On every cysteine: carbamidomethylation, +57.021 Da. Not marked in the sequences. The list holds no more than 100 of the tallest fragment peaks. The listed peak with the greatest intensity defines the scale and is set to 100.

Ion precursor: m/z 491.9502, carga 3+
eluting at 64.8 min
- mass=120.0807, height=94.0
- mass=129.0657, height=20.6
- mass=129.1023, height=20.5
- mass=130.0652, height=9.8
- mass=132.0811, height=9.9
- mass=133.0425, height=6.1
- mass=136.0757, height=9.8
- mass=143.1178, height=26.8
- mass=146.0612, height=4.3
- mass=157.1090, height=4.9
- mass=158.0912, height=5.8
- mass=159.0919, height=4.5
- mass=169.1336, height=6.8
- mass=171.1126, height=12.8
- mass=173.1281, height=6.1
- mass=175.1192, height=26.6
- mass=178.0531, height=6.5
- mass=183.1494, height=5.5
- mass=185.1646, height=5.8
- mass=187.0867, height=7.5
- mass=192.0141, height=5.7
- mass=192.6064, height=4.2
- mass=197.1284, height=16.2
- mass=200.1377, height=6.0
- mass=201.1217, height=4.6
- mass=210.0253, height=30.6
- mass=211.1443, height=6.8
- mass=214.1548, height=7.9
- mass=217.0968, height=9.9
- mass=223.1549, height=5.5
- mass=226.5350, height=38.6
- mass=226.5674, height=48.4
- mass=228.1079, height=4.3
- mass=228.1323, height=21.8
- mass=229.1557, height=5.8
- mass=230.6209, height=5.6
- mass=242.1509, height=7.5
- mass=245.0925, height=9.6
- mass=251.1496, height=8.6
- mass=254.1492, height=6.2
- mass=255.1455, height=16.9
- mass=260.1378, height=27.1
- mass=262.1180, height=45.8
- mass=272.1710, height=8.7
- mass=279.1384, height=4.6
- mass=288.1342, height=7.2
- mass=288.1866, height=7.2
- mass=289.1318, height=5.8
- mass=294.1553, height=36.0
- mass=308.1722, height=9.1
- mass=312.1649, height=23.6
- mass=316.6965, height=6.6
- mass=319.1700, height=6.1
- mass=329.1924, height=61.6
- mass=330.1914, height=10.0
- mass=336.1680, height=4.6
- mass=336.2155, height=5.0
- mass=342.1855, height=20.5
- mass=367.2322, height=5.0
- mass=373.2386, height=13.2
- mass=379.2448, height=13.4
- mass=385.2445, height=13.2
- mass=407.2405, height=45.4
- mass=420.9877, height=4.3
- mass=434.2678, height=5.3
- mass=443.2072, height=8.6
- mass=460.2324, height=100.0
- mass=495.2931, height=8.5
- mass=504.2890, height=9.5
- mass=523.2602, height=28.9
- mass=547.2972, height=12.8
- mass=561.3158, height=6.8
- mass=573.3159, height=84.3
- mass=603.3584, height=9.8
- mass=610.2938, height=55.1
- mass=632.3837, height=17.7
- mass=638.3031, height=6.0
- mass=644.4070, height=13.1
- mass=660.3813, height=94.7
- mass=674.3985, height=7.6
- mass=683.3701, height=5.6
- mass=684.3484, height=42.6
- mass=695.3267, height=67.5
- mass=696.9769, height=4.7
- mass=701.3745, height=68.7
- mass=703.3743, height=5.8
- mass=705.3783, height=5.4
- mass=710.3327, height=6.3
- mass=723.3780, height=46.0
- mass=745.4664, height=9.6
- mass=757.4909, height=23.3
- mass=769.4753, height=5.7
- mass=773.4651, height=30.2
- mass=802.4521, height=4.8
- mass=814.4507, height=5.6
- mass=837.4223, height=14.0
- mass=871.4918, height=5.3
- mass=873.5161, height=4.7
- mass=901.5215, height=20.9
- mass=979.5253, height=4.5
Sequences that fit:
1) VGHLPVGIQIMGPR (prob. 99%)
PTMs: none; Chemical formula: C66H112N20O16S; Theoretical neutral mass: 1472.8286 Da; Precursor error: +0.1 ppm; Intensity explained: 50%; Backbone bonds with an ion: 11 of 13; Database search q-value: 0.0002; From protein: Glutamyl-tRNA(Gln) amidotransferase subunit A (gatA, A0ABX5QSR1); Position in protein: 428-441; Neutral mass: 1472.829 Da
Identified fragments: [(175.1192, "y1"), (272.1710, "y2"), (329.1924, "y3"), (460.2324, "y4"), (230.6209, "y4++"), (573.3159, "y5"), (701.3745, "y6"), (814.4507, "y7"), (294.1553, "b3"), (407.2405, "b4"), (504.2890, "b5"), (603.3584, "b6"), (660.3813, "b7"), (773.4651, "b8"), (901.5215, "b9"), (157.1090, "y1-H2O"), (158.0912, "y1-NH3"), (255.1455, "y2-NH3"), (312.1649, "y3-NH3"), (443.2072, "y4-NH3"), (684.3484, "y6-NH3"), (129.1023, "a2"), (379.2448, "a4"), (632.3837, "a7"), (745.4664, "a8"), (143.1178, "internal GI-CO"), (169.1336, "internal PV-CO"), (171.1126, "internal GI"), (183.1494, "internal LP-CO"), (197.1284, "internal PV"), (211.1443, "internal LP"), (214.1548, "internal IQ-CO"), (223.1549, "internal HL-CO"), (242.1509, "internal IQ"), (251.1496, "internal HL"), (254.1492, "internal PVG"), (308.1722, "internal GHL"), (367.2322, "internal LPVG"), (495.2931, "internal PVGIQ")]

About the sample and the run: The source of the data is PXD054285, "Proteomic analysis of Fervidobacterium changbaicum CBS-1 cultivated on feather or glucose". The sample comes from Fervidobacterium changbaicum. Sample conditions: strain: CBS-1; genome: CP026721. Proteolysis: trypsin. MS instrument: Orbitrap Exploris 480.